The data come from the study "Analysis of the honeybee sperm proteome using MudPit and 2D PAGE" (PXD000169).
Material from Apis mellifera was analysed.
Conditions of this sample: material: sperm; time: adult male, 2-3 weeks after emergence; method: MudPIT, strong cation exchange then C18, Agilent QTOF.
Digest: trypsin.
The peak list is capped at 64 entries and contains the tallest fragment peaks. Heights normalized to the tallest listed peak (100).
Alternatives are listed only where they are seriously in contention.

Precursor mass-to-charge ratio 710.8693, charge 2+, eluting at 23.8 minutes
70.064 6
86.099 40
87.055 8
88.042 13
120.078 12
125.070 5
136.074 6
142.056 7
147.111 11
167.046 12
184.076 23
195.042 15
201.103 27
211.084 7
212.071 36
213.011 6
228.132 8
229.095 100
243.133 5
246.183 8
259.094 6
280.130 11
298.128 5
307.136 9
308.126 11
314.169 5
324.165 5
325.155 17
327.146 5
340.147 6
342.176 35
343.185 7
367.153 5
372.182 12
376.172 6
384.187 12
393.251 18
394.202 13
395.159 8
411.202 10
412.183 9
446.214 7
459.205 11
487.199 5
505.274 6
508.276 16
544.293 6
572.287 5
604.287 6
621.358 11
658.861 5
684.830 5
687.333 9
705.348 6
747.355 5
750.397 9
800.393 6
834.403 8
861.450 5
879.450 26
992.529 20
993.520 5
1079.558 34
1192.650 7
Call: NNLSIEELDFVK
Probability: 0.99
Not ruled out: nothing close
Modifications: none
Molecular formula: C63H101N15O22
Precursor error: -0.4 ppm
Share of listed intensity explained: 69%
Backbone bonds with an ion: 10 of 11
Precursor neutral mass: 1419.724 Da
Peptide ends: one end was not made by the enzyme
Annotated peaks:
70.064 6 ?
86.099 40 imm L/I
87.055 8 a1+
88.042 13 imm D
120.078 12 imm F
125.070 5 ?
136.074 6 ?
142.056 7 ?
147.111 11 y1+
167.046 12 ?
184.076 23 ?
195.042 15 ?
201.103 27 a2+
211.084 7 b2-H2O+
212.071 36 b2-NH3+
213.011 6 ?
228.132 8 int NL
229.095 100 b2+
243.133 5 int IE
246.183 8 y2+
259.094 6 int EE
280.130 11 ?
298.128 5 ?
307.136 9 ?
308.126 11 ?
314.169 5 ?
324.165 5 b3-H2O+
325.155 17 b3-NH3+
327.146 5 ?
340.147 6 ?
342.176 35 b3+
343.185 7 b3+ 13C
367.153 5 ?
372.182 12 int IEE
376.172 6 ?
384.187 12 ?
393.251 18 y3+
394.202 13 ?
395.159 8 ?
411.202 10 b4-H2O+
412.183 9 b4-NH3+
446.214 7 ?
459.205 11 int SIEE
487.199 5 int EELD
505.274 6 ?
508.276 16 y4+
544.293 6 ?
572.287 5 ?
604.287 6 ?
621.358 11 y5+
658.861 5 ?
684.830 5 ?
687.333 9 ?
705.348 6 ?
747.355 5 ?
750.397 9 y6+
800.393 6 b7+
834.403 8 ?
861.450 5 y7-H2O+
879.450 26 y7+
992.529 20 y8+
993.520 5 y8+ 13C
1079.558 34 y9+
1192.650 7 y10+